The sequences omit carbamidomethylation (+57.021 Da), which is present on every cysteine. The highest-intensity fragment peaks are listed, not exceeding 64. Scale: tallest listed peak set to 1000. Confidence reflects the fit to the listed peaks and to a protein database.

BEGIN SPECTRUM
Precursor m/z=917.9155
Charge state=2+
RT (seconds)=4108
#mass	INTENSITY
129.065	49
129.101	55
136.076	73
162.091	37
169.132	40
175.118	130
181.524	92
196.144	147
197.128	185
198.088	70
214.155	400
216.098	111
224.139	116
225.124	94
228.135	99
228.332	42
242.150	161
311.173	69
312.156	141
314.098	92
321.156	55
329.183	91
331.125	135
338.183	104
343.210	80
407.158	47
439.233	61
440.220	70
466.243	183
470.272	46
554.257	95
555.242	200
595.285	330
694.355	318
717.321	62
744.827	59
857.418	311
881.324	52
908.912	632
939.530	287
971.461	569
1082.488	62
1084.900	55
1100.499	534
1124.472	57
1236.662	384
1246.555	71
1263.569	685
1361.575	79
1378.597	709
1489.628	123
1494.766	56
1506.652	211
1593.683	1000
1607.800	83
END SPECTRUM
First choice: QLSQDYENYVEQYR, 0.99
Calculated mass: 1833.8170 Da
Precursor error: -0.3 ppm
Bond coverage: 12 of 13
Protein match: C2H2-type domain-containing protein (TGME49_293630, A0A125YPX6)
Location: 117-130
Observed mass: 1833.816 Da
Residues whose order the peaks leave open: Q1-L2
Peak annotations: 136.076 imm. Y, 175.118 y1, 198.088 int SQ-H2O, 214.155 a2, 216.098 int SQ, 224.139 b2-H2O, 225.124 b2-NH3, 242.150 b2, 311.173 b3-H2O, 312.156 b3-NH3, 321.156 y2-NH3, 329.183 b3, 331.125 int SQD, 338.183 y2, 407.158 int QDY, 439.233 b4-H2O, 440.220 b4-NH3, 466.243 y3, 554.257 b5-H2O, 555.242 b5-NH3, 595.285 y4, 694.355 y5, 717.321 b6-H2O, 744.827 y11-H2O++, 857.418 y6, 908.912 p-H2O++, 971.461 y7, 1082.488 y8-H2O, 1100.499 y8, 1263.569 y9, 1361.575 y10-NH3, 1378.597 y10, 1489.628 y11-NH3, 1506.652 y11, 1593.683 y12

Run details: Sample species: Toxoplasma gondii ME49. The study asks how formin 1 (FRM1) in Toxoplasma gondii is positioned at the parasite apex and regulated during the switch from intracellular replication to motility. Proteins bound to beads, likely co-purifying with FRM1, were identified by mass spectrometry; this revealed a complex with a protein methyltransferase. Experimental condition: strain: ME49; extract: in-gel tryptic digest. Enzyme used for proteolysis: trypsin. Instrument: Orbitrap Eclipse.